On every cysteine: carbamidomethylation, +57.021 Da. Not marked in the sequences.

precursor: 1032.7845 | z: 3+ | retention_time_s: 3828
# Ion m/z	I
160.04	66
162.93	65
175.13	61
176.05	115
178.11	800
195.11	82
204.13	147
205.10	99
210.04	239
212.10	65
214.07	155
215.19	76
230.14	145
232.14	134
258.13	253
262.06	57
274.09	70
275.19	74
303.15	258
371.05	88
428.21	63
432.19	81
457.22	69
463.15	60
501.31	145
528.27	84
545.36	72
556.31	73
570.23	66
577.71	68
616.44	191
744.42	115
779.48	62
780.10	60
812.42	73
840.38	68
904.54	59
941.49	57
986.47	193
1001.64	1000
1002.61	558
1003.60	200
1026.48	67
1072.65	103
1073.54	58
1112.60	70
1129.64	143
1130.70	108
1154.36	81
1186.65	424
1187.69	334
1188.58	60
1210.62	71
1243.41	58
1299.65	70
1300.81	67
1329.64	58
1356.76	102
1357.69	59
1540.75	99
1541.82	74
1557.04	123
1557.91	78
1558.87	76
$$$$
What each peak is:
mz,ion
303.15,y3 +AGR
432.19,y4 +E
545.36,y5 +L
616.44,y6 +A
744.42,y7 +Q
904.54,y8 +C
1001.64,y9 +P
501.31,y9(2+)
1072.65,y10 +A
1129.64,y11 +G
1186.65,y12 +G
1299.65,y13 +L
1210.62,y23(2+)
986.47,b10
1243.41,b12 +PC
1356.76,b13 +L
1540.75,b15 +PS
528.27,y5-NH3
1112.60,y11-NH3
204.13,a3
232.14,b3 or y2
1002.61,y9 isotope
1073.54,y10 isotope
1130.70,y11 isotope
1187.69,y12 isotope
1300.81,y13 isotope
1357.69,b13 isotope
1541.82,b15 isotope
Best match: SSGVGECGDHPCLPSPCLGGAPCQALEAGR (confident, 98%)
Monoisotopic mass: 3095.3318 Da | Share of listed intensity explained: 55% | Bonds covered: 16 of 29 | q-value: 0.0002 | Stretches of unproven order: S1-C7, G8-H10, P11-C12, P14-S15, P16-C17, A28-R30

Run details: Digestion of the proteins employed trypsin. Note that fragmentation was by HCD. MS2 resolution: low (0.5 m/z tolerance).